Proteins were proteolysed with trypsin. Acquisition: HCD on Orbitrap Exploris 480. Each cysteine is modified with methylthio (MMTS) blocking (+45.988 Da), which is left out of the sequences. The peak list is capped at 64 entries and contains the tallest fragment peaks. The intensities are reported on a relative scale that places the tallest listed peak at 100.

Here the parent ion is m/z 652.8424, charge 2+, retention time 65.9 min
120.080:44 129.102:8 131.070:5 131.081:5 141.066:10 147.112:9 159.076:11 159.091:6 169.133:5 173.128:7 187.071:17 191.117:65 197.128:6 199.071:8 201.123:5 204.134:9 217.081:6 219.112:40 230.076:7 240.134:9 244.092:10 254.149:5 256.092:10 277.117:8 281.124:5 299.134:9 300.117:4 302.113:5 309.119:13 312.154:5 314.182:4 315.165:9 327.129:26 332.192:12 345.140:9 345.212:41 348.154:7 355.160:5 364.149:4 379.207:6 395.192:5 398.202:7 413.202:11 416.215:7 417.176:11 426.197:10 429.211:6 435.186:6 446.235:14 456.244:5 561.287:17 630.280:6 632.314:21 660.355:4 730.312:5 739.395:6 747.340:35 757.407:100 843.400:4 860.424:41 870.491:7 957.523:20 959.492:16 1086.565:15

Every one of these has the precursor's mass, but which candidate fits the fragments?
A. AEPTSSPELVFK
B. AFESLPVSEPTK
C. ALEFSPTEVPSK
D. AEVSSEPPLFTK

B; AFESLPVSEPTK. The matched b and y ions number 1 for A, 12 for B, 4 for C and 1 for D.

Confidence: 0.90
Assignments: imm F 120.080 | y1-H2O 129.102 | y1 147.112 | int(PV-CO) 169.133 | int(SL-CO) 173.128 | a2 191.117 | int(PV) 197.128 | int(ES-H2O) 199.071 | int(SL) 201.123 | int(ES) 217.081 | b2 219.112 | int(FE) 277.117 | y3 345.212 | b3 348.154 | int(FES) 364.149 | y7++ 379.207 | int(PVSE) 413.202 | b4-H2O 417.176 | b4 435.186 | y4-H2O 456.244 | y5 561.287 | y6 660.355 | y7-H2O 739.395 | y7 757.407 | y8 870.491 | y9 957.523 | y10 1086.565